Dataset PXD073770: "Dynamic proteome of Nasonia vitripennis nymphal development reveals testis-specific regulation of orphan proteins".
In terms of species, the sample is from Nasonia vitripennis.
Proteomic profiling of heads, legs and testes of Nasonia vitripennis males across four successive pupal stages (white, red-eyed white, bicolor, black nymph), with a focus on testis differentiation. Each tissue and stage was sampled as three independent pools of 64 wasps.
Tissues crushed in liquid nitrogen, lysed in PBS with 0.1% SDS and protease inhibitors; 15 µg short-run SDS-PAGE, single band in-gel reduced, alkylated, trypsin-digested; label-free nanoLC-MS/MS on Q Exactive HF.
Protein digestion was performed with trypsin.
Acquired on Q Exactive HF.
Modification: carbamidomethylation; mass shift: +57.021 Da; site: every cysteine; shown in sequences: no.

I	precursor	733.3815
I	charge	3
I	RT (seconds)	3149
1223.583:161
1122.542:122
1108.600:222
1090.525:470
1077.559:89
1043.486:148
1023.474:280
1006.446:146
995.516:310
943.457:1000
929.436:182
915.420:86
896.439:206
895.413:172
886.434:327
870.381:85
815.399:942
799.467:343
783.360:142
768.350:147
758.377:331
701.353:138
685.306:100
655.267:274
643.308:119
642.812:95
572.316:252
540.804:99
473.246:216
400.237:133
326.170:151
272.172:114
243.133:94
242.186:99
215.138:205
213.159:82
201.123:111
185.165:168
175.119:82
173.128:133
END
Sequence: VLKPPGGGSSDIFGAGGEVNSPR
Reliability: near certain, 99%
Formula: C95H152N28O32; Monoisotopic mass: 2197.1127 Da; Error: +4.5 ppm; Neutral mass: 2197.123 Da; Order not fixed by the main ion series: V1-L2, P4-D11, N20-S21
Fragment matches:
175.119	y1
185.165	a2
213.159	b2
242.186	internal-LK
272.172	y2
473.246	y4
572.316	y5
701.353	y6
758.377	y7
815.399	y8
886.434	y9
929.436	y20^2
943.457	y10
995.516	b11
1090.525	y11
1108.600	b12